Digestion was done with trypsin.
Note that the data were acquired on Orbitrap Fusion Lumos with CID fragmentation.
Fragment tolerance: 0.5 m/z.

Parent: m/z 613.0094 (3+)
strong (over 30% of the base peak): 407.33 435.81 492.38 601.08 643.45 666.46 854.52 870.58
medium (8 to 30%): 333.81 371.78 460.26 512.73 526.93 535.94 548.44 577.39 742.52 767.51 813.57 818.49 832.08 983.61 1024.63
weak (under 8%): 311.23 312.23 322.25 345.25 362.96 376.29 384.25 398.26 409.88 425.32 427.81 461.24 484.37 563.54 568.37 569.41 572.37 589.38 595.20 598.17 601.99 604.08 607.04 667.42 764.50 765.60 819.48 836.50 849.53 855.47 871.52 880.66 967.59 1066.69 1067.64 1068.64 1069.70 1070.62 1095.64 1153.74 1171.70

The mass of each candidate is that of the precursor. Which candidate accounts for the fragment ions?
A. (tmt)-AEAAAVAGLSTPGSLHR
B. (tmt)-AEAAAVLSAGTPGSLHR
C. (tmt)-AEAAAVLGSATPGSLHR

Result: A, (tmt)-AEAAAVAGLSTPGSLHR.

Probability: 99%
Fragment assignments: y2 = 312.23 | y6++ = 333.81 | b6++ = 371.78 | y7++ = 384.25 | y3-H2O = 407.33 | y3 = 425.32 | y8++ = 427.81 | b8++ = 435.81 | b9++ = 492.38 | y10++ = 512.73 | b10-H2O++ = 526.93 | b10++ = 535.94 | y11++ = 548.44 | y5 = 569.41 | b4 = 572.37 | b11-H2O++ = 577.39 | b5 = 643.45 | y6 = 666.46 | y6 iso1 = 667.42 | b6 = 742.52 | y7 = 767.51 | b7 = 813.57 | b16++ = 832.08 | y8-H2O = 836.50 | y8 = 854.52 | y8 iso1 = 855.47 | b8 = 870.58 | b8 iso1 = 871.52 | y9 = 967.59 | b9 = 983.61 | y10 = 1024.63 | b10 = 1070.62 | y11 = 1095.64 | b11-H2O = 1153.74 | b11 = 1171.70